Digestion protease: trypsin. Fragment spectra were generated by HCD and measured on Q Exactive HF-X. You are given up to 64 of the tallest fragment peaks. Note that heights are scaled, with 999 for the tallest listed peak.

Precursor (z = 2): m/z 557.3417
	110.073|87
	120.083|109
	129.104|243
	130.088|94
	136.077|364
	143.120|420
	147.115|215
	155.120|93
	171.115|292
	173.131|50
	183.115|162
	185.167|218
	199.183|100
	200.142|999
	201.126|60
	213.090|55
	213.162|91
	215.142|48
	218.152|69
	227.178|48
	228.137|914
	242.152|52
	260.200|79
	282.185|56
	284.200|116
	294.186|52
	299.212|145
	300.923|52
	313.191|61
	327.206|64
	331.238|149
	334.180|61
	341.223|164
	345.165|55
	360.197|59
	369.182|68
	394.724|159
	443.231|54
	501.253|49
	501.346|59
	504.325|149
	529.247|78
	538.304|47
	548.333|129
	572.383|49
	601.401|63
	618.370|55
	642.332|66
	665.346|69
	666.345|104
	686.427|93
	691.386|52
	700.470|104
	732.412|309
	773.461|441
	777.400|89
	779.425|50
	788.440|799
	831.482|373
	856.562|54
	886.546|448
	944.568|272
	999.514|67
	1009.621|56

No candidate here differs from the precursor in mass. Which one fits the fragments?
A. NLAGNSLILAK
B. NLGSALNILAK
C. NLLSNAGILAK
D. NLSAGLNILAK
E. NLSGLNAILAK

Chosen: C (NLLSNAGILAK). Matched b and y ions: 5 for A, 6 for B, 10 for C, 6 for D and 5 for E.

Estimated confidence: high
Ions assigned: 129.104 y1-H2O, 130.088 y1-NH3, 147.115 y1, 200.142 a2, 201.126 y2-NH3, 218.152 y2, 228.137 b2, 242.152 internal-AGI, 284.200 internal-GIL, 331.238 y3, 341.223 b3, 501.346 y5, 548.333 prec-H2O²⁺, 572.383 y6, 686.427 y7, 773.461 y8, 886.546 y9